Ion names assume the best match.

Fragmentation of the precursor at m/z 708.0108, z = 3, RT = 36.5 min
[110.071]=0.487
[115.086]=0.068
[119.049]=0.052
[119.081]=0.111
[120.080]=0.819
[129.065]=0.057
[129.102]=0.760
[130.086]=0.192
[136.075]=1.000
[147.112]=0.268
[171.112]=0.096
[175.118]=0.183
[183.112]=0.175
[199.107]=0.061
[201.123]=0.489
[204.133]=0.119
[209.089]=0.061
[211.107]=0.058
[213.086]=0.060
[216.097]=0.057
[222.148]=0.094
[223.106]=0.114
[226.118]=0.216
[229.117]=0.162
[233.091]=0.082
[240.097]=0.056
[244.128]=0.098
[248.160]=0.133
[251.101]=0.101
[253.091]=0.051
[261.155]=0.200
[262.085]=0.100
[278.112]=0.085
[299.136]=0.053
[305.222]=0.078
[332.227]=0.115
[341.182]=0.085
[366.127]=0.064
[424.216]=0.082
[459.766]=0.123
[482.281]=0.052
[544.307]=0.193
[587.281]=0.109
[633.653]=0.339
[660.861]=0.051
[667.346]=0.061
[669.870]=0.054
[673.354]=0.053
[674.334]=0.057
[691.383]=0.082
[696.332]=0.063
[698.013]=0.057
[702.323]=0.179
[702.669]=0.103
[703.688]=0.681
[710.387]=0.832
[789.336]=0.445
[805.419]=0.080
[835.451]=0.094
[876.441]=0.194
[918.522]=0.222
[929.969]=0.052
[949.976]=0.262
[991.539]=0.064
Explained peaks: 147.112 y1 +K, 204.133 y2 +G, 332.227 y3 +K, 544.307 y5 +PD, 691.383 y6 +F, 805.419 y7 +N, 199.107 b2 +TP, 129.102 y1-H2O, 130.086 y1-NH3, 696.332 b7-H2O, 171.112 a2, 341.182 int(PDK), 120.080 imm(F)
Interpretation: TPQQTSASQQM[+15.9949]LNFPDKGK, good, 90%
Precursor mass error: -2.6 ppm
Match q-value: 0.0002
Source protein: SWI/SNF complex subunit SMARCC2 (SMARCC2, Q8TAQ2)
Protein's organism: Homo sapiens
Observed mass: 2121.011 Da
Residues the ladder does not order: T1-P2, Q3-L12, P15-D16

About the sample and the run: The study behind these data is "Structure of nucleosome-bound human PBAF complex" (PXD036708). The sample derives from Homo sapiens. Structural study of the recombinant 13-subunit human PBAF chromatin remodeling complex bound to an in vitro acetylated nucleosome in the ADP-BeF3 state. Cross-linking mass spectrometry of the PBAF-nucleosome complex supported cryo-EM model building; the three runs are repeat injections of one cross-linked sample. Recorded for this sample: strain: Expi293F; material: purified recombinant PBAF complex bound to acetylated nucleosome; treatment: DSS cross-linking with ADP-BeF3. Proteins were subjected to digestion with trypsin. Data were collected with HCD fragmentation on Q Exactive.